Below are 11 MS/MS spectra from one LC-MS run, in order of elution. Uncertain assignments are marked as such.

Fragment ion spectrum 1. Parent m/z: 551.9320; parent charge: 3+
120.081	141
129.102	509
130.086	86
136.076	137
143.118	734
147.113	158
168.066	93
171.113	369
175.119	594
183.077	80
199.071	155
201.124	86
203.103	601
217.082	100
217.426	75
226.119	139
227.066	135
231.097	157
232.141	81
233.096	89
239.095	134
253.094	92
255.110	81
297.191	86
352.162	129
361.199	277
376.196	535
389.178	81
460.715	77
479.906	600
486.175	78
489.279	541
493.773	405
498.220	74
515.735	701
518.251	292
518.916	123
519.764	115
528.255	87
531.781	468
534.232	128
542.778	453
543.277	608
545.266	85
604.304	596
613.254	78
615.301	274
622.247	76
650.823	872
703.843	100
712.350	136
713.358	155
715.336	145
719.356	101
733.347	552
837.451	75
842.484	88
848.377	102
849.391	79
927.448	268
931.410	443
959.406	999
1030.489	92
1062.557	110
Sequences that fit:
1. TEEMTPQKAEYAQK [about even, 45%]
2. something else [about even, 55%]
Fragment annotation: 129.102 -> y1-H2O | 130.086 -> y1-NH3 | 136.076 -> Imm-Y | 147.113 -> y1 | 203.103 -> a2 | 231.097 -> b2 | 518.251 -> y13(3+) | 531.781 -> y9(2+) | 703.843 -> y12-NH3(2+) | 712.350 -> y12(2+) | 837.451 -> y7 | 1062.557 -> y9

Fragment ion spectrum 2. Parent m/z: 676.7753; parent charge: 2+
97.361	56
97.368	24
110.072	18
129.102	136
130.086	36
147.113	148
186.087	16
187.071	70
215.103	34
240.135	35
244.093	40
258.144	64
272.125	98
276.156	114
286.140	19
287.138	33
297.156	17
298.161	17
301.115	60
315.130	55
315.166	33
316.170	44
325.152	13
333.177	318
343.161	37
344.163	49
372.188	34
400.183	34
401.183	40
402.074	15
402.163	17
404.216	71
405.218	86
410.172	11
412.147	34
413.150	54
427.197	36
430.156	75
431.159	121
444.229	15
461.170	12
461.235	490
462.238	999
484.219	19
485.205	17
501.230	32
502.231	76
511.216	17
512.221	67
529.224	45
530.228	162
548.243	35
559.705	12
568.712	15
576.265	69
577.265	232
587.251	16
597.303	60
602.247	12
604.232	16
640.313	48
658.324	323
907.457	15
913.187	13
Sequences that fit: unknown

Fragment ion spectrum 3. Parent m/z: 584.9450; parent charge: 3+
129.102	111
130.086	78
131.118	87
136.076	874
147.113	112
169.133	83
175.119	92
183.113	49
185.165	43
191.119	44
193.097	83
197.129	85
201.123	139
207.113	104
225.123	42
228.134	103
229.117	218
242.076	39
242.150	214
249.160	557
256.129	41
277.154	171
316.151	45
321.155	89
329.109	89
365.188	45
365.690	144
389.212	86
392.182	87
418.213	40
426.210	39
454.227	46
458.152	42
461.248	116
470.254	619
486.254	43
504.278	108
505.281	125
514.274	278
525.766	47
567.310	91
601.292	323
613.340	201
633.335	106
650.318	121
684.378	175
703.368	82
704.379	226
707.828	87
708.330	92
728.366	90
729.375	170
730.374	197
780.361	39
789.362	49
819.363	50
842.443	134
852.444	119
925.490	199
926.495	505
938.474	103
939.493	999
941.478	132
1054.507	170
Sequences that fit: no reliable match

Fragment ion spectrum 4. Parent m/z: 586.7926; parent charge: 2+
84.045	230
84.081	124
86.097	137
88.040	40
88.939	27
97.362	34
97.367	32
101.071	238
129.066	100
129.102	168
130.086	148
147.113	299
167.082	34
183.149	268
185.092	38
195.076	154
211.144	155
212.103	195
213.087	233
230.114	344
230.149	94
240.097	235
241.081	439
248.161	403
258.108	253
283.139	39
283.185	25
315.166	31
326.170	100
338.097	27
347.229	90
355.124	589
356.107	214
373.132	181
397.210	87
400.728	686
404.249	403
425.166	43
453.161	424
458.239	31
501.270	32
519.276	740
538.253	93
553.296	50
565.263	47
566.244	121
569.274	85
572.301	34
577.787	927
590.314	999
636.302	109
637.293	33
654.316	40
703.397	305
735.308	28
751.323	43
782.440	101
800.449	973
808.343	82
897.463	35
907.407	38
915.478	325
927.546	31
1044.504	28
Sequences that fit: no peptide assigned

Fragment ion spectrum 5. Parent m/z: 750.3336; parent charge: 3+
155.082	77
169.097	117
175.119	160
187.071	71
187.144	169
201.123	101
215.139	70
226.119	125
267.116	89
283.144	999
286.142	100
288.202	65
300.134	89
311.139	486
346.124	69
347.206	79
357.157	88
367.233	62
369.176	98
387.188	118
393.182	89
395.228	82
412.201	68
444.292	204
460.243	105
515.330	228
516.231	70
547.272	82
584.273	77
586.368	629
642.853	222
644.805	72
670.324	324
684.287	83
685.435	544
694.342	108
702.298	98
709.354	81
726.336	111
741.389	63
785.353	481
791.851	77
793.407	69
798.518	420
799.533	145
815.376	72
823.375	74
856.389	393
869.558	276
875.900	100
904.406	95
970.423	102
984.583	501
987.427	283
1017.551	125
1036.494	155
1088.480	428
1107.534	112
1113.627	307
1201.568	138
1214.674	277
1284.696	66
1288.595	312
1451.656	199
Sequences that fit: no confident match
Several fragments fit a peptide of similar m/z: ADVTEDALVAAGVIR/2 at m/z 750.41, with 175.119 -> y1 | 187.071 -> b2 | 286.142 -> b3 | 288.202 -> y2 | 387.188 -> b4 | 444.292 -> y4 | 515.330 -> y5 | 516.231 -> b5 | 586.368 -> y6 | 685.435 -> y7 | 702.298 -> b7 | 798.518 -> y8 | 815.376 -> b8 | 869.558 -> y9 | 984.583 -> y10 | 1113.627 -> y11 | 1214.674 -> y12

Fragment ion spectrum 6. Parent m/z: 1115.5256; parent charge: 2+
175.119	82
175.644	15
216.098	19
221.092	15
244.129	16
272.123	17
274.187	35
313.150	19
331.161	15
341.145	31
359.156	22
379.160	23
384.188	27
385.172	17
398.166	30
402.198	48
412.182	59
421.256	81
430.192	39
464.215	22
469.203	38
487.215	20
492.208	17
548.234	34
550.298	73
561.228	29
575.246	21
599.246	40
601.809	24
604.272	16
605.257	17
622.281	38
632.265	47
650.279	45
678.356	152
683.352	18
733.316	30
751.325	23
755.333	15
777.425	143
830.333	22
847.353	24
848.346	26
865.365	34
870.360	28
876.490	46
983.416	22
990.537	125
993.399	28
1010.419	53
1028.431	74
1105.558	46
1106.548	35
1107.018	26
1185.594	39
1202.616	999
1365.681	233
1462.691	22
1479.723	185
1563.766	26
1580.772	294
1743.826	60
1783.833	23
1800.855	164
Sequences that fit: no reliable match

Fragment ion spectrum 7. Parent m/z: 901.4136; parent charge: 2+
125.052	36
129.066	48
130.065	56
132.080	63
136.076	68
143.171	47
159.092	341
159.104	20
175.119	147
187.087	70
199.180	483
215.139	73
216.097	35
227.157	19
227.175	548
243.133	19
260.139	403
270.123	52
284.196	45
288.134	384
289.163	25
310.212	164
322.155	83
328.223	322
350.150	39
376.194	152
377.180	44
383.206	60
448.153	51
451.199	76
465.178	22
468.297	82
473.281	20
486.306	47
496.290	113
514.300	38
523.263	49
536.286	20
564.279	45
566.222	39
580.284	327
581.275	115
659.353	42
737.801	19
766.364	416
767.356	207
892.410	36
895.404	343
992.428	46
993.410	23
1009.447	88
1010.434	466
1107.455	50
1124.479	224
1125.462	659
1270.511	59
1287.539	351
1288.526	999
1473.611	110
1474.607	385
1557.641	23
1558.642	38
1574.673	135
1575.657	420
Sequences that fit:
1. ILTWYDNEWGFSNR as its M+1 isotope [highly likely, 90%]
Fragment annotation: 136.076 -> Imm-Y | 159.092 -> Imm-W | 175.119 -> y1 | 199.180 -> a2 | 215.139 -> internal LT | 227.175 -> b2 | 260.139 -> internal TW-CO | 270.123 -> internal TW-H2O | 288.134 -> internal TW | 289.163 -> y2 | 310.212 -> b3-H2O | 322.155 -> internal WY-CO | 328.223 -> b3 | 350.150 -> internal WY | 376.194 -> y3 | 451.199 -> internal TWY | 465.178 -> internal WYD | 486.306 -> a4 | 496.290 -> b4-H2O | 514.300 -> b4 | 523.263 -> y4 | 564.279 -> internal LTWY | 566.222 -> internal TWYD | 580.284 -> y5 | 659.353 -> b5-H2O | 766.364 -> y6 | 892.410 -> parent-NH3(2+) | 895.404 -> y7 | 992.428 -> y8-NH3 | 1009.447 -> y8 | 1107.455 -> y9-NH3 | 1124.479 -> y9 | 1270.511 -> y10-NH3 | 1287.539 -> y10 | 1473.611 -> y11 | 1474.607 -> y11 iso1 | 1557.641 -> y12-NH3 | 1558.642 -> y12-NH3 iso1 | 1574.673 -> y12

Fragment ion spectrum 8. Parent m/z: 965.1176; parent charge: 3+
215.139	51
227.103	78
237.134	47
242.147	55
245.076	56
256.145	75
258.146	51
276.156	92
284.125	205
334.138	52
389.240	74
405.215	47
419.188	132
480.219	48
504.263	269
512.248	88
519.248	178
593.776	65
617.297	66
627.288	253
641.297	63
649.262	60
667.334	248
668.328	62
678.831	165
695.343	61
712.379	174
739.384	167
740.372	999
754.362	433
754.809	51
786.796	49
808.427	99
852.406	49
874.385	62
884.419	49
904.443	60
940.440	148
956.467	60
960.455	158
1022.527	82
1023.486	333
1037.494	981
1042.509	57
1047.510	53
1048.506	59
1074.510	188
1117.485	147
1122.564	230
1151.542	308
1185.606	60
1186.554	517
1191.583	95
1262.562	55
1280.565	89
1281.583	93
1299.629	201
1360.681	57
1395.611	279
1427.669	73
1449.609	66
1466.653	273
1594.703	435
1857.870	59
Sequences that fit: none found

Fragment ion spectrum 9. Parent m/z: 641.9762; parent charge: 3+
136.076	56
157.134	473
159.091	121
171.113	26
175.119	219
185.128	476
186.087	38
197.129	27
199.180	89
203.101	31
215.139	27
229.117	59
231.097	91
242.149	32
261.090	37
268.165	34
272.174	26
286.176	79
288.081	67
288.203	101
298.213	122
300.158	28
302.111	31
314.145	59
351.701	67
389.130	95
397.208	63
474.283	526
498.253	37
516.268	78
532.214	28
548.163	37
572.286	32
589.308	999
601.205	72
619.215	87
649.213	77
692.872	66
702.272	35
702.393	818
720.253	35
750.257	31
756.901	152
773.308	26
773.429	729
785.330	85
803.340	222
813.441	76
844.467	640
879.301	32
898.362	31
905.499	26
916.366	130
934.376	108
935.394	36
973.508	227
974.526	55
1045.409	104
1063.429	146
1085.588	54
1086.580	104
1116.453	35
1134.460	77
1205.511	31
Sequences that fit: no reliable match

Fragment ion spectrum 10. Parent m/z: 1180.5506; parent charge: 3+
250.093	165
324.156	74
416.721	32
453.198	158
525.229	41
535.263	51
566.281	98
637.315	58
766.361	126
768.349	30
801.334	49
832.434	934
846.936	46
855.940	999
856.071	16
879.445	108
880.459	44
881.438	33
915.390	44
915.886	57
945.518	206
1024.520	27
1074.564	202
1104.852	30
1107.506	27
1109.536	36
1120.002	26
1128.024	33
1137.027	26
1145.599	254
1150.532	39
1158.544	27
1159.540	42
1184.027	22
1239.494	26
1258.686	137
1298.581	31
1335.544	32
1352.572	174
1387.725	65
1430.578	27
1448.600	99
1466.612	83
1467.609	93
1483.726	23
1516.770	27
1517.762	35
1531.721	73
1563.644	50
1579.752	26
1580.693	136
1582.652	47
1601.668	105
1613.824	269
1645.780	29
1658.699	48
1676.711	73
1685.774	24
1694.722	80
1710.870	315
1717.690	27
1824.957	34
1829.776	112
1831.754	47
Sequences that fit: no reliable match

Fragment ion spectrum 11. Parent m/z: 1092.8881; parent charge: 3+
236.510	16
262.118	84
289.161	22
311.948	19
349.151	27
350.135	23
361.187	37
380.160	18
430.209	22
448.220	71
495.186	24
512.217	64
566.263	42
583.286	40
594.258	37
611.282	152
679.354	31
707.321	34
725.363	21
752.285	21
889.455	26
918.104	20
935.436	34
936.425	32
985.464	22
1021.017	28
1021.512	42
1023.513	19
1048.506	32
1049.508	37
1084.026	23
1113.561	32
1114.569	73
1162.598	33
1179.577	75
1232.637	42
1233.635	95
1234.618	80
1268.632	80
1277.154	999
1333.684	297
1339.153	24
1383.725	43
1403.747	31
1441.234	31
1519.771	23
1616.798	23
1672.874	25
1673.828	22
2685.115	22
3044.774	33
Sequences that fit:
1. YSFNVIPVMGQIVANDRDSYQYLVESIR [about even, 50%]
2. YSFNVIPVMGQLVANDRDSYQYLVESIR [less likely, 10%]
3. something else [about even, 40%]
The sequence fits with Ile and with Leu.
Fragment annotation, taking the likeliest candidate: 262.118 -> internal FN | 349.151 -> internal SFN | 361.187 -> internal FNV | 380.160 -> b3-H2O | 430.209 -> internal MGQI | 448.220 -> internal SFNV | 495.186 -> b4-NH3 | 512.217 -> b4 | 583.286 -> a5 | 594.258 -> b5-NH3 | 611.282 -> b5 | 1021.017 -> y17(2+) | 1021.512 -> y17(2+) iso1 | 1113.561 -> y19(2+) | 1268.632 -> y22-NH3(2+) | 1277.154 -> y22(2+) | 1333.684 -> y23(2+) | 1519.771 -> b14 | 1616.798 -> b15-NH3

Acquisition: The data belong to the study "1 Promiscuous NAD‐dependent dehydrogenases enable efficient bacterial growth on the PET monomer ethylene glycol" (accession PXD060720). Taxon: Paracoccus denitrificans SD1. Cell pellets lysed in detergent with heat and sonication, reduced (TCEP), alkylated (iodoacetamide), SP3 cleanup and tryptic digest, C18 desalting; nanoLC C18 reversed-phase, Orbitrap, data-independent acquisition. The sample: material: cells. The digestion used trypsin. The measurements used Orbitrap Exploris 480 as the mass spectrometer and HCD for fragmentation.